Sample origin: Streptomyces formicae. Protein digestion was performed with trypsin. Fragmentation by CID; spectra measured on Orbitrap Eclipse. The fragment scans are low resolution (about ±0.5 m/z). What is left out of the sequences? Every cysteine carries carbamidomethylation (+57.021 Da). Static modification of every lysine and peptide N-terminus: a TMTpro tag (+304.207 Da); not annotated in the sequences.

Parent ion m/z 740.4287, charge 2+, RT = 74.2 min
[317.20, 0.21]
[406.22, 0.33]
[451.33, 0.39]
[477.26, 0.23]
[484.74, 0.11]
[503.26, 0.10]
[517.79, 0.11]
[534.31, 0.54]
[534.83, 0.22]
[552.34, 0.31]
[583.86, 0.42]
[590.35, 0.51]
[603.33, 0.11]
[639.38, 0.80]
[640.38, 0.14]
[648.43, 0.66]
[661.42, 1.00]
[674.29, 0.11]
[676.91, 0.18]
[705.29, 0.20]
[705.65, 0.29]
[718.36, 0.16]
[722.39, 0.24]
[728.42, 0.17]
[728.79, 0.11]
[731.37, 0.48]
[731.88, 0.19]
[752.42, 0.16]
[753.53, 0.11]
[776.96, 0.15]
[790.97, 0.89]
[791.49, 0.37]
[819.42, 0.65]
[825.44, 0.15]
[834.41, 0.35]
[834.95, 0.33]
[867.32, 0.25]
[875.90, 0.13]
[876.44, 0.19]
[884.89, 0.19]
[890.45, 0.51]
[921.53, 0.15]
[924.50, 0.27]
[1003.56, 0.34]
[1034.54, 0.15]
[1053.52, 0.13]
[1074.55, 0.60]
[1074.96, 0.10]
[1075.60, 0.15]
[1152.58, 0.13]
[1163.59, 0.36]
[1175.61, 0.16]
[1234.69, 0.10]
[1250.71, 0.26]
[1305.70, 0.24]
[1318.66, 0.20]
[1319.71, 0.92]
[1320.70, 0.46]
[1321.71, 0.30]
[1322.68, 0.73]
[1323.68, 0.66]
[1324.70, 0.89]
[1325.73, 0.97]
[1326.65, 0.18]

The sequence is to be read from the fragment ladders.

The neutral mass calculated from the precursor m/z 740.4287 and charge 2+ is 1478.843 Da.

y ladder, read from the C-terminal end, beginning with water plus a proton (19.018):
y ion 317.20: +298.18 = unidentified residues
y ion 722.39: +405.19 = unidentified residues
y ion 819.42: +97.03 = P
y ion 890.45: +71.03 = A
y ion 1003.56: +113.11 = L/I
y ion 1074.55: +70.99 = A
Delta (MH+ - last y): 405.30 = T with the terminal +304.21

In the b series, reading runs from the N-terminus and begins at a proton (1.007):
b1 406.22: +405.21 = T with the terminal +304.21
b2 477.26: +71.04 = A
b3 590.35: +113.09 = L/I
b4 661.42: +71.07 = A
b6 921.53: +260.11 = a mass that would fit E + M, or F + L/I, or L/I + M(+15.99), or P + Y
b7 1034.54: +113.01 = L/I
b8 1163.59: +129.05 = E
b9 1234.69: +71.10 = A
b10 1305.70: +71.01 = A
From the end of the b ladder to the whole peptide (MH+, less water): 156.14 = R

Between the cleavages of b 921.53 and y 722.39, by the precursor mass: 163.06 = Y

matched_peptide = TALAPYLEAAR; calculated_mass = 1478.842 Da. The masses do not tell L from I, so that choice is not read from the ladders.

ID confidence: 0.99
Annotation: 317.20 = y3 +AAR | 722.39 = y6 +YLE | 819.42 = y7 +P | 890.45 = y8 +A | 1003.56 = y9 +L | 1074.55 = y10 +A | 406.22 = b1 +T | 477.26 = b2 +A | 590.35 = b3 +L | 661.42 = b4 +A | 921.53 = b6 +PY | 1034.54 = b7 +L | 1163.59 = b8 +E | 1234.69 = b9 +A | 1305.70 = b10 +A | 705.29 = y6-NH3 | 731.37 = p-H2O++